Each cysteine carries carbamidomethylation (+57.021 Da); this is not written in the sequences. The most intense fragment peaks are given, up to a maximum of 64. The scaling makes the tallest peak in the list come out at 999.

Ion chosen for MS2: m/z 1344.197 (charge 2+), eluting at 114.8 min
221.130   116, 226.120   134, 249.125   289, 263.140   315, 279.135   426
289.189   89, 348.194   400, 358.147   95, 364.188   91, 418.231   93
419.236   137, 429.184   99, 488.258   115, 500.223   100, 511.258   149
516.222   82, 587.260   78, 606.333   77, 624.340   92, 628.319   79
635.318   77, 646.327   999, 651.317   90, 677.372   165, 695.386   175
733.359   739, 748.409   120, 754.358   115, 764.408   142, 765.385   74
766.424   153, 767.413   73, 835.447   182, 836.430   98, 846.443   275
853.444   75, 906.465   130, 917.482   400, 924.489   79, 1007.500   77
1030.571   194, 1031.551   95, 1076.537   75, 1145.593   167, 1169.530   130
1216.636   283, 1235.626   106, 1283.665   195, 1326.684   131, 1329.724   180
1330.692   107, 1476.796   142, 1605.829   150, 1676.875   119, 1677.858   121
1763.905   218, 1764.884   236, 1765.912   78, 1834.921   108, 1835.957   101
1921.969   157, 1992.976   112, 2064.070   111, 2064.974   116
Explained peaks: y3 at 289.189; y4 at 418.231; y6 at 646.327; y7 at 733.359; y8 at 846.443; y9 at 917.482; y10 at 1030.571; y11 at 1145.593; y12 at 1216.636; y13 at 1329.724; y14 at 1476.796; y15 at 1605.829; y16 at 1676.875; y17 at 1763.905; y18 at 1834.921; y19 at 1921.969; y20 at 1992.976; y21 at 2064.070; b2 at 249.125; b3 at 348.194; b4 at 511.258; b5 at 624.340; b6 at 695.386; b7 at 766.424; b8 at 853.444; b9 at 924.489; y6-18 at 628.319; b5-18 at 606.333; b6-18 at 677.372; b7-18 at 748.409; b8-18 at 835.447; b9-18 at 906.465; a2 at 221.130; VY internal at 263.140; PME internal at 358.147; PMEA internal at 429.184; PMEAA internal at 500.223
Plausible peptides:
  TFVYLAASASAEFIADIALSPMEAAK - very strong, 99%
Modified residues: none | Elemental formula: C123H191N27O38S | Calculated monoisotopic mass: 2686.3564 Da | Backbone bonds with an ion: 21 of 25 | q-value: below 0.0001 | From protein: Phosphate carrier protein, mitochondrial (733022, Q1HPL2) | Protein's organism: Bombyx mori | Precursor neutral mass: 2686.379 Da | Order not shown by the fragments: T1-F2, P21-M22, A24-K26

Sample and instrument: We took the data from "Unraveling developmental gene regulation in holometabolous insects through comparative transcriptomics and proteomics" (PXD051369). Sample organism: Bombyx mori. Conditions of this sample: material: whole animal; time: egg, freshly laid (white); stage: egg. Digest: trypsin. Spectra from Orbitrap Exploris 480, fragmentation method HCD.